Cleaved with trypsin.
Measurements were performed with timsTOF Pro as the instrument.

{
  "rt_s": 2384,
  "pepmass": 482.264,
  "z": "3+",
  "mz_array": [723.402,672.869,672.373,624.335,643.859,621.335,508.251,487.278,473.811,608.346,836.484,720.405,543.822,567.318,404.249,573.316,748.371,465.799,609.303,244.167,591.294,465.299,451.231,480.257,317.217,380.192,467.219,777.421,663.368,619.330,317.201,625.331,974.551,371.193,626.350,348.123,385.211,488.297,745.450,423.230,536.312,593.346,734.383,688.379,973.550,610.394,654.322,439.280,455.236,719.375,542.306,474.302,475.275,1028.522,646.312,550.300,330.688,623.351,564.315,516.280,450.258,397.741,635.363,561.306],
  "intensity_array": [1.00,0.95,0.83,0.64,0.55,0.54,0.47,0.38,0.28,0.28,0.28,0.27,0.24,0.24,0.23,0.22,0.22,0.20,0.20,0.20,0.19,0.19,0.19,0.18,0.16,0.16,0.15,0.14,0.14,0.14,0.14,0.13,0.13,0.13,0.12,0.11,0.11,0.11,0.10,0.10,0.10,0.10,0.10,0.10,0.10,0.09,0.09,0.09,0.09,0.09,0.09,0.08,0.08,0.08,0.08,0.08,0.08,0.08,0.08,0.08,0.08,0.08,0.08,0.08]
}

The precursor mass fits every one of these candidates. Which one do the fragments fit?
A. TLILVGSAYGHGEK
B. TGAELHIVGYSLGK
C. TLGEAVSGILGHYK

Select B (TGAELHIVGYSLGK). b and y ion matches: 1 for A, 14 for B and 3 for C.

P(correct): 99%
Ions assigned: [(317.217, "y3"), (371.193, "GAEL internal"), (380.192, "ELH internal"), (404.249, "y4"), (451.231, "AELH internal"), (487.278, "y9^2"), (543.822, "y10^2"), (567.318, "y5"), (591.294, "b6-18"), (608.346, "y11^2"), (609.303, "b6"), (621.335, "b12^2"), (624.335, "y6"), (643.859, "y12^2"), (663.368, "y13-18^2"), (672.373, "y13^2"), (672.869, "y13^2 iso1"), (723.402, "y7"), (836.484, "y8"), (973.550, "y9")]